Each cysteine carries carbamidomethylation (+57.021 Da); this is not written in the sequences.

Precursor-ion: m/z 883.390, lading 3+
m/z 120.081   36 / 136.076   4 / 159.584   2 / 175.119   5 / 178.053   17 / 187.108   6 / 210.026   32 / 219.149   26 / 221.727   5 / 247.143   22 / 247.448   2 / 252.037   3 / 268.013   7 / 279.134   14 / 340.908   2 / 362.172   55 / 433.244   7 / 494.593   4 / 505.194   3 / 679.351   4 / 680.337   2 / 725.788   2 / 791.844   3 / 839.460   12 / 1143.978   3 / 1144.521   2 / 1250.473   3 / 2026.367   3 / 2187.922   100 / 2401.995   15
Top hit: FVDVPYETDEERECAEGVGGYAR
Confidence in the match: highly likely
Mods: only the fixed ones
Formula: C113H166N30O42S
Calculated monoisotopic mass: 2647.1497 Da
Cleavages seen: 6 of 22
Residues the ladder does not order: F1-V2, P5-D9, E10-E16, G17-A22
Annotated peaks:
m/z 120.081   36 imm(F) / 136.076   4 imm(Y) / 159.584   2 none / 175.119   5 y1 / 178.053   17 none / 187.108   6 none / 210.026   32 none / 219.149   26 a2 / 221.727   5 none / 247.143   22 b2 / 247.448   2 none / 252.037   3 none / 268.013   7 none / 279.134   14 none / 340.908   2 none / 362.172   55 b3 / 433.244   7 none / 494.593   4 none / 505.194   3 none / 679.351   4 y7 / 680.337   2 none / 725.788   2 none / 791.844   3 y14²⁺ / 839.460   12 none / 1143.978   3 y20²⁺ / 1144.521   2 none / 1250.473   3 none / 2026.367   3 none / 2187.922   100 y19 / 2401.995   15 y21

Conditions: Protease for the digest: trypsin. Run on Orbitrap Fusion. The peak lists were processed by MaxQuant, which moves fragments of known charge to their 1+ m/z.